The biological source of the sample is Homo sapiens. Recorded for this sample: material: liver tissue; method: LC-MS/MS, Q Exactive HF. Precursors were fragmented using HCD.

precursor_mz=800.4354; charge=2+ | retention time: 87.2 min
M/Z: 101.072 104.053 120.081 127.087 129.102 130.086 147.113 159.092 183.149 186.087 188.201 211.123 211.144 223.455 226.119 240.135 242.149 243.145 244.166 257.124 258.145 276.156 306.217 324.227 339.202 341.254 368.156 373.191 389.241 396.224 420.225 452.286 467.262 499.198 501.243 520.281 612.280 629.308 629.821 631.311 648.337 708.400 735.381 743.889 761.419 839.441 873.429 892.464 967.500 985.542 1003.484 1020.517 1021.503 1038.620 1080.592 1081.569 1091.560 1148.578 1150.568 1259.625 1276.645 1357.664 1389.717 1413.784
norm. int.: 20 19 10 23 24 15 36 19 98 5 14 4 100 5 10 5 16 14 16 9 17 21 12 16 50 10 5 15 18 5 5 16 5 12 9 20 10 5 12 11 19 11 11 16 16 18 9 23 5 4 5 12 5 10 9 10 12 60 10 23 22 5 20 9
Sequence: LPLQGAQMLQMLEK (secure, 99%)
PTMs: none; Calculated mass: 1598.8524 Da; Error: +2.4 ppm; Share of listed intensity explained: 77%; From protein: Glycine N-acyltransferase (GLYAT, Q6IB77); Residues whose order the peaks leave open: none
Fragment annotation:
  101.072 Q immonium
  104.053 M immonium
  129.102 y1-H2O
  130.086 y1-NH3
  147.113 y1
  183.149 a2
  186.087 int. QG
  211.144 b2
  242.149 int. LQ
  257.124 int. QGA
  258.145 y2-H2O
  276.156 y2
  306.217 b3-H2O
  324.227 b3
  339.202 int. PLQ
  373.191 int. QML
  389.241 y3
  396.224 int. PLQG
  452.286 b4
  467.262 int. PLQGA
  520.281 y4
  629.821 y11-H2O++
  631.311 y5-NH3
  648.337 y5
  708.400 b7
  735.381 y13-NH3++
  743.889 y13++
  761.419 y6
  839.441 b8
  892.464 y7
  1003.484 y8-NH3
  1020.517 y8
  1080.592 b10
  1091.560 y9
  1148.578 y10
  1259.625 y11-NH3
  1276.645 y11
  1389.717 y12